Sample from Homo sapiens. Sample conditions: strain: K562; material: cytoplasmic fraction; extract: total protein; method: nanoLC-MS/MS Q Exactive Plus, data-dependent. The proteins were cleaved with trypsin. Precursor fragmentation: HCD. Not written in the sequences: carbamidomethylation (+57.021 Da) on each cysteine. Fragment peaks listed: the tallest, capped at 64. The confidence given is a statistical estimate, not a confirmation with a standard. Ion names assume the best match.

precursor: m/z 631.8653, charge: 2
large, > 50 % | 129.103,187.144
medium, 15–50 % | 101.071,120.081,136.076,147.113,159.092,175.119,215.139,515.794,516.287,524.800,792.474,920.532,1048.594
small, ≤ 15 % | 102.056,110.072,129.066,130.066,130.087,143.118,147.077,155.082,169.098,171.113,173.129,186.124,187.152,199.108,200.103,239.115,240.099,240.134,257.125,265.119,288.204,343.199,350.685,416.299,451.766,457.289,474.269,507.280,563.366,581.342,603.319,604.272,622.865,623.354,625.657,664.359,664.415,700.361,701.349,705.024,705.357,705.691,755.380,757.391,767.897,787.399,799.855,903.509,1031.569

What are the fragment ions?
- y1, 175.119
- y2, 288.204
- y3, 416.299
- y4, 563.366
- y5, 664.415
- y6, 792.474
- y7, 920.532
- y8, 1048.594
- y8^2, 524.800
- y9^2, 581.342
- b2, 215.139
- b3, 343.199
- b6, 700.361
- y7-NH3, 903.509
- y7-H2O^2, 451.766
- y8-NH3, 1031.569
- y8-H2O^2, 515.794
- y8-NH3^2, 516.287
- a2, 187.144
- precursor-H2O^2, 622.865
- precursor-NH3^2, 623.354
- int. QQ, 257.125
- immonium Q, 101.071
- immonium F, 120.081

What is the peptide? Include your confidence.
TLQQQTFKIR
Estimated confidence: 0.99

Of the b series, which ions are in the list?
b2, b3 and b6.

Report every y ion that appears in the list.
y1, y2, y3, y4, y5, y6, y7, y8 and y9.